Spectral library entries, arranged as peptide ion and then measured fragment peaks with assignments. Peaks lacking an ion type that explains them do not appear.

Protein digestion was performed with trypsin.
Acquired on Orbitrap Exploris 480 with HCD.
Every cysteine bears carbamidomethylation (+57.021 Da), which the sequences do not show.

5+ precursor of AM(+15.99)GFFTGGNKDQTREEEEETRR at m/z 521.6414
101.071/7.2 (imm(Q)),102.055/21.6 (imm(E)),120.081/90.8 (imm(F)),155.082/33.0 (b2-CH4SO),175.119/13.5 (y1),
216.638/32.2 (y3^2+),219.080/22.7 (b2),281.159/6.6 (y4^2+),345.679/5.8 (y5^2+),488.235/19.2 (y11^3+),
508.842/84.8 (parent-CH4SO^5+),509.042/100.0 (parent-CH4SO^5+ iso1),509.242/63.0 (parent-CH4SO^5+ iso2),509.442/18.9 (parent-CH4SO^5+ iso3),526.579/9.5 (y12^3+),
569.274/10.9 (y13^3+),607.288/9.7 (y14^3+),626.294/18.9 (y15^3+),645.305/87.9 (y16^3+),664.315/5.5 (b7-CH4SO),
678.988/86.6 (y17^3+),728.010/63.1 (y18^3+)
Confidence in the match: 99%

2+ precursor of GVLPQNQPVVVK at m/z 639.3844
101.071/12.0 (imm(Q)),129.103/76.3 (a2),130.087/14.8 (y1-NH3),147.113/28.5 (y1),157.097/26.9 (b2),
246.181/12.0 (y2),270.181/9.6 (b3),345.248/4.8 (y3),468.219/8.7 (internal PQNQ),496.283/9.0 (y9-NH3^2+),
504.796/100.0 (y9^2+),541.371/13.0 (y5),561.338/14.5 (y10^2+),664.344/5.2 (internal PQNQPV),783.478/16.1 (y7),
911.534/7.4 (y8),1008.587/56.2 (y9)
Confidence in the match: 99%